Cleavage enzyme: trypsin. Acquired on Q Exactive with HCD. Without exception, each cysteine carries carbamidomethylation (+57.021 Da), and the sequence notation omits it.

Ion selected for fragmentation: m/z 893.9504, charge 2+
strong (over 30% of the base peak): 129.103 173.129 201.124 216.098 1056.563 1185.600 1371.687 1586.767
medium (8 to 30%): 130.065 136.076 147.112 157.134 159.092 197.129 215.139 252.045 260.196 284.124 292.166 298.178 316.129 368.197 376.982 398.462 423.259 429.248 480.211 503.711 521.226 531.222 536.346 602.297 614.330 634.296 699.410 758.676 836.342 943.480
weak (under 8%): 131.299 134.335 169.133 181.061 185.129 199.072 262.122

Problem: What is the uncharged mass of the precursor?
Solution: That works out to 1785.886 Da: (m/z − 1.00728) × 2.

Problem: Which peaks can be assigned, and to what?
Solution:
260.196	y2
423.259	y3
536.346	y4
699.410	y5
943.480	y7
1056.563	y8
1185.600	y9
1371.687	y10
1586.767	y12
201.124	b2
602.297	b5
173.129	a2
216.098	internal SQ
292.166	internal YK
316.129	internal WE
521.226	internal IDEY
531.222	internal SQWE
136.076	immonium Y
159.092	immonium W

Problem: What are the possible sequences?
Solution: {"TVSQWEIDEYLYKI": 0.99}

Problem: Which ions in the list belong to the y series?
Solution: y2, y3, y4, y5, y7, y8, y9, y10 and y12.